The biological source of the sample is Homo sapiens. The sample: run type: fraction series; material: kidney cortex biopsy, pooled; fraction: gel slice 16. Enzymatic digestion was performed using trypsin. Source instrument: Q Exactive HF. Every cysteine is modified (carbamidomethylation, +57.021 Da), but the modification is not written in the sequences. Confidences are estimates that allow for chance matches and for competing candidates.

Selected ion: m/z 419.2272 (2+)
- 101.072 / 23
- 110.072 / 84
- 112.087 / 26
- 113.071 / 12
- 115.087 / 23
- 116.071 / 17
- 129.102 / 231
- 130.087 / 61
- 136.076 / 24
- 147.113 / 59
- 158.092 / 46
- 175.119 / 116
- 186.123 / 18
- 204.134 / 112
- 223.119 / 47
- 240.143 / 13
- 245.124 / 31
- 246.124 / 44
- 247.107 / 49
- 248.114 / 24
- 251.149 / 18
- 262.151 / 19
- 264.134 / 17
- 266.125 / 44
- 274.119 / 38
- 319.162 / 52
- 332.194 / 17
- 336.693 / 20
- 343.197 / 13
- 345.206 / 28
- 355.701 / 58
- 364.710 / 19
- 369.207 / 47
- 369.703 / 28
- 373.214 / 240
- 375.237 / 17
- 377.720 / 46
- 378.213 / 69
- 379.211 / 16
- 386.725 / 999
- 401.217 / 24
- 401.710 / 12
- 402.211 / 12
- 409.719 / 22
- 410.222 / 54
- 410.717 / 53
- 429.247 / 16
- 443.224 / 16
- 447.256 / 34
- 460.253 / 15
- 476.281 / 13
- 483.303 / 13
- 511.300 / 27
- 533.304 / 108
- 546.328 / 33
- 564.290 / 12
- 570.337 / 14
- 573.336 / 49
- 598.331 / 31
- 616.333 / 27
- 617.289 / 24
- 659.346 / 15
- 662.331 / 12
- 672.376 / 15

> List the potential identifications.
QYVKDGK (high)

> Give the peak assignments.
{"147.11": "y1 +K", "204.13": "y2 +G", "319.16": "y3 +D", "447.26": "y4 +K", "546.33": "y5 +V", "129.10": "y1-H2O", "130.09": "y1-NH3", "186.12": "y2-H2O", "429.25": "y4-H2O", "274.12": "b2-H2O", "617.29": "b5-NH3", "101.07": "a1", "264.13": "a2", "410.22": "parent-H2O^2", "410.72": "parent-NH3^2", "136.08": "Y immonium"}